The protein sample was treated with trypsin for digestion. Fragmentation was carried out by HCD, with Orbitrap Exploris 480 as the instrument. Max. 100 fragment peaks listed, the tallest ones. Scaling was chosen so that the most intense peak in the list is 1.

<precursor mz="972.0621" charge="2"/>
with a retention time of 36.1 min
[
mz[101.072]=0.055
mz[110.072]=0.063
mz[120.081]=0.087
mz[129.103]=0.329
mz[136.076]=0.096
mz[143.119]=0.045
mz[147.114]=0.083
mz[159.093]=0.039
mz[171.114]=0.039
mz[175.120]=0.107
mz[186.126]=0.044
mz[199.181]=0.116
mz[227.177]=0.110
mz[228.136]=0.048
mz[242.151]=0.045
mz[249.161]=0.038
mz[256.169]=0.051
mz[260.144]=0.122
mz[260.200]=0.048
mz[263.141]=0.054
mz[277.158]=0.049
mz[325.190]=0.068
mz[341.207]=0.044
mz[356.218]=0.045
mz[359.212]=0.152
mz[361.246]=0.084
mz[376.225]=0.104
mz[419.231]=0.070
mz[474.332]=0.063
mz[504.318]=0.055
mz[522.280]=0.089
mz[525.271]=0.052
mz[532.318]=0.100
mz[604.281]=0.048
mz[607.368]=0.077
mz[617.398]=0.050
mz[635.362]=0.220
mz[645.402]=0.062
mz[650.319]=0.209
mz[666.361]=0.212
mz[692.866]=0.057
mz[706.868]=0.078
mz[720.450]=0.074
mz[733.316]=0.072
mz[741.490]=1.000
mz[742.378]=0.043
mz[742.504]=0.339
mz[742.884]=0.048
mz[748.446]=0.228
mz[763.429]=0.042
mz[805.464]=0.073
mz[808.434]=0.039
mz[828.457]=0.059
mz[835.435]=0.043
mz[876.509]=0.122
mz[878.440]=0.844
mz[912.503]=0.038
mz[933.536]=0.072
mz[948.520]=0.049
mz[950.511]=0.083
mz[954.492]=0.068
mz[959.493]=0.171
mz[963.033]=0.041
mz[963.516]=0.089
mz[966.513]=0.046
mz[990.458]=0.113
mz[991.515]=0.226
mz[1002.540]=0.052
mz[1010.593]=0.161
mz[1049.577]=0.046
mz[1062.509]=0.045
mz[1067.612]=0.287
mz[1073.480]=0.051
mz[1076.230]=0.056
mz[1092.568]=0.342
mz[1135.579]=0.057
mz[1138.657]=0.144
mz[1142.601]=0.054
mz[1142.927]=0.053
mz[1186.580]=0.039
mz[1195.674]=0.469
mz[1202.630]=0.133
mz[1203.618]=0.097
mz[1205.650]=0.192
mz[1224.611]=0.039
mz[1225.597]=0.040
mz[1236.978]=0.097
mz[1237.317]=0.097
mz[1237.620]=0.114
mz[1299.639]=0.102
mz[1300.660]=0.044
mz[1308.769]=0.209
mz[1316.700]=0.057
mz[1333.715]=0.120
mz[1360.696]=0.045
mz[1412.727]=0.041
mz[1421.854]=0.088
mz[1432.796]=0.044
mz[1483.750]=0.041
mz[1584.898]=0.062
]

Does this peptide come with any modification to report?
No reportable modification.

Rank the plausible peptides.
#1 MKVYLIGAGPGDPGLLTLK (prob. 99%)

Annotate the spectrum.
y7	741.490
y13	1195.674
y1-H2O	129.103
y11	1067.612
b6	748.446
b5	635.362
y14	1308.769
y10	1010.593
b3	359.212
y12	1138.657
b12	1202.630
b8	876.509
b2	260.144
int(VYL)	376.225
imm. Y	136.076
b4	522.280
y15	1421.854
y3	361.246
y1	147.114
a5	607.368
a6	720.450
b7	805.464
b9	933.536
y4	474.332
y16	1584.898
int(KVYL)	504.318
y2	260.200
int(IGA)	242.151
b3-H2O	341.207
Further peaks fit a co-eluting peptide: LIESGKAEMPADGLAVQLTLPDGTVYAR, charge 3, m/z 972.52; its peaks: y1 175.120, b2 227.177, b3 356.218, y6 666.361, y8 878.440, b9 959.493, y10 1092.568, b13 1299.639, y12 1333.715, y13 1432.796, b15 1483.750